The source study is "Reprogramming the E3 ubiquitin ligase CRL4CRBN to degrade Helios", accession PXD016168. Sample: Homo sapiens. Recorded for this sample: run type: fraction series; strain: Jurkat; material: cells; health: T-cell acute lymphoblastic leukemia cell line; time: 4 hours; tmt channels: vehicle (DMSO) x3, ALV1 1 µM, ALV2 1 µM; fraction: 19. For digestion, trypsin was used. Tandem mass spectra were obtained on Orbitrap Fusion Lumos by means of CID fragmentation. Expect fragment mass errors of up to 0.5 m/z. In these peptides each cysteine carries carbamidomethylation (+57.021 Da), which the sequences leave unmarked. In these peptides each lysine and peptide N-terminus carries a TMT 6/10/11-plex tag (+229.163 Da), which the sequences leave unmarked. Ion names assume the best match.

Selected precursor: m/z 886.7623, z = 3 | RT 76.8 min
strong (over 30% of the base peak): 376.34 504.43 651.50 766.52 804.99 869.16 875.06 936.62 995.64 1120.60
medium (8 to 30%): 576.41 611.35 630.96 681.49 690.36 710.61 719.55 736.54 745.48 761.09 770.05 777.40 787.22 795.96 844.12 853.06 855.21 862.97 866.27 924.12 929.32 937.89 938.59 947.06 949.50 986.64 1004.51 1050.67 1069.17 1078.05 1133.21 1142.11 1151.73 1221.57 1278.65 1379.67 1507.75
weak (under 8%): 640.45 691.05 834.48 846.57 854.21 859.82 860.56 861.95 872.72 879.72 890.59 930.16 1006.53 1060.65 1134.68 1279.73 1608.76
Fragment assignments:
| m/z | ion |
|---|---|
| 376.34 | y1 +K |
| 504.43 | y2 +Q |
| 651.50 | y3 +F |
| 766.52 | y4 +D |
| 879.72 | y5 +L |
| 936.62 | y6 +G |
| 1050.67 | y7 +N |
| 1151.73 | y8 +T |
| 576.41 | y8++ |
| 691.05 | y10++ +TQ |
| 719.55 | y11++ +G |
| 770.05 | y12++ +T |
| 777.40 | b5 |
| 834.48 | b6 +G |
| 949.50 | b7 +D |
| 1006.53 | b8 +G |
| 1120.60 | b9 +N |
| 1221.57 | b10 +T |
| 611.35 | b10++ |
| 1278.65 | b11 +G |
| 1379.67 | b12 +T |
| 1507.75 | b13 +Q |
| 1608.76 | b14 +T |
| 804.99 | b14++ |
| 861.95 | b15++ +N |
| 890.59 | b16++ +G |
| 947.06 | b17++ +L |
| 1004.51 | b18++ +D |
| 1078.05 | b19++ +F |
| 1142.11 | b20++ +Q |
| 1134.68 | y8-NH3 |
| 710.61 | y11-H2O++ |
| 761.09 | y12-H2O++ |
| 846.57 | y14-H2O++ |
| 630.96 | b11-H2O++ |
| 681.49 | b12-H2O++ |
| 745.48 | b13-H2O++ |
| 795.96 | b14-H2O++ |
| 853.06 | b15-H2O++ |
| 995.64 | b18-H2O++ |
| 1069.17 | b19-H2O++ |
| 1133.21 | b20-H2O++ |
| 690.36 | b4 or b12++ |
Best hit: PSM(ox)ESGDGNTGTQTNGLDFQK (prob. 95%)
Mods: oxidation on M3
Calculated monoisotopic mass: 2657.2645 Da
Precursor mass error: +0.2 ppm
Share of listed intensity explained: 71%
Species: Homo sapiens
Stretches of unproven order: P1-S5